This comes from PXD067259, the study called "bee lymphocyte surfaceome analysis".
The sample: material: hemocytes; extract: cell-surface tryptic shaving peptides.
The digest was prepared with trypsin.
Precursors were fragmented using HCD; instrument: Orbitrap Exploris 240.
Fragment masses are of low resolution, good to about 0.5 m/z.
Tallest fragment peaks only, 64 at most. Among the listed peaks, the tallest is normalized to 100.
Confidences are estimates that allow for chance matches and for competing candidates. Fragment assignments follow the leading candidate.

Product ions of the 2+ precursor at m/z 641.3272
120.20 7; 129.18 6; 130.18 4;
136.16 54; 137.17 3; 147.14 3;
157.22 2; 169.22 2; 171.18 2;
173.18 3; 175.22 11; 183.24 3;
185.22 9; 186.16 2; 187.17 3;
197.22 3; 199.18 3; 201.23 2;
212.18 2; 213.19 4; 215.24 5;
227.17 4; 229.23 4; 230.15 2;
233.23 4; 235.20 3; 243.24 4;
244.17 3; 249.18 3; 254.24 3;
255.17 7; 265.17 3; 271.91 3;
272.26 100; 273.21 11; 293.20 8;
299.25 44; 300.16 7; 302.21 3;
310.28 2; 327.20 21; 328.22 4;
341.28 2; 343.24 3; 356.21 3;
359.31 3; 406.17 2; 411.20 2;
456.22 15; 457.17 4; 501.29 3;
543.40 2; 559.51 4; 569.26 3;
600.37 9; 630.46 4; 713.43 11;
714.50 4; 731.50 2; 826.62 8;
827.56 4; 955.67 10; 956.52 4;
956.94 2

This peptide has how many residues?
Number of residues: 10.

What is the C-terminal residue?
Arginine, written R.

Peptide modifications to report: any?
No.

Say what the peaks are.
175.22 y1 +R, 272.26 y2 +P, 501.29 y4 +ND, 600.37 y5 +V, 713.43 y6 +I, 826.62 y7 +I, 955.67 y8 +E, 327.20 b2 +YY, 456.22 b3 +E, 569.26 b4 +I, 157.22 y1-H2O, 254.24 y2-H2O, 255.17 y2-NH3, 299.25 a2, 457.17 b3 isotope, 714.50 y6 isotope, 827.56 y7 isotope, 956.52 y8 isotope

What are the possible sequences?
YYEIIVNDPR (very strong, 99%)

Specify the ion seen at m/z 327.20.
The peak at m/z 327.20 is b2: the first 2 residues (YY), charge 1+.